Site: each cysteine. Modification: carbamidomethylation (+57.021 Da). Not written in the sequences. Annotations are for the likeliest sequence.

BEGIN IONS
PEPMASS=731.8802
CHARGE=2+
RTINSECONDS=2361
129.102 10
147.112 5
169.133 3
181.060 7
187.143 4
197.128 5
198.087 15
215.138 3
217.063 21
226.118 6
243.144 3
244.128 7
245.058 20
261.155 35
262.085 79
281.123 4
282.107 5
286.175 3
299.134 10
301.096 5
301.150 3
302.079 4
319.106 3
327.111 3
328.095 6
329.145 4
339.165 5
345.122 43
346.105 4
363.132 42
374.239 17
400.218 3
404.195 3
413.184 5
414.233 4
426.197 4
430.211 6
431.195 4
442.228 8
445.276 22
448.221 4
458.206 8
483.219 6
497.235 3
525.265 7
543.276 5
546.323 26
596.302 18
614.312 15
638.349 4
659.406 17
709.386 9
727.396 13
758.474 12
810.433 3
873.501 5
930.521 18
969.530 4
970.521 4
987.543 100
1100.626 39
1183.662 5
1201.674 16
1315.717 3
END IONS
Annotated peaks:
- 147.112: y1 +K
- 261.155: y2 +N
- 374.239: y3 +I
- 445.276: y4 +A
- 546.323: y5 +T
- 659.406: y6 +L
- 758.474: y7 +V
- 873.501: y8 +D
- 930.521: y9 +G
- 987.543: y10 +G
- 1100.626: y11 +I
- 1201.674: y12 +T
- 1315.717: y13 +N
- 262.085: b2 +M[+15.9949]N
- 363.132: b3 +T
- 129.102: y1-H2O
- 243.144: y2-H2O
- 244.128: y2-NH3
- 969.530: y10-H2O
- 970.521: y10-NH3
- 1183.662: y12-H2O
- 198.087: b2-CH4SO
- 245.058: b2-NH3
- 299.134: b3-CH4SO
- 345.122: b3-H2O
- 346.105: b3-NH3
- 458.206: b4-H2O
- 187.143: TI-CO internal
- 197.128: TI-H2O internal
- 215.138: TI internal
- 286.175: LTA internal
- 329.145: GGDV internal
- 400.218: TAIN internal
ID: M[+15.9949]NTIGGDVLTAINK
Match probability: 99%
Runners-up: n/a
Mods: oxidation on M1
Elemental formula: C61H107N17O22S
Theoretical neutral mass: 1461.7497 Da
Cleavages seen: 13 of 13
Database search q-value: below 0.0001
Protein match: 3-hydroxyacyl-CoA dehydrogenase, NAD-binding (Fjoh_4753, A5FAL7)
Residues: 501-514
Order not fixed by the main ion series: none

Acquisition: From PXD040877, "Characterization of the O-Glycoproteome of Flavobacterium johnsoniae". Species sampled: Flavobacterium johnsoniae UW101. The protease here was trypsin. Mass spectrometer used: Orbitrap Fusion Lumos.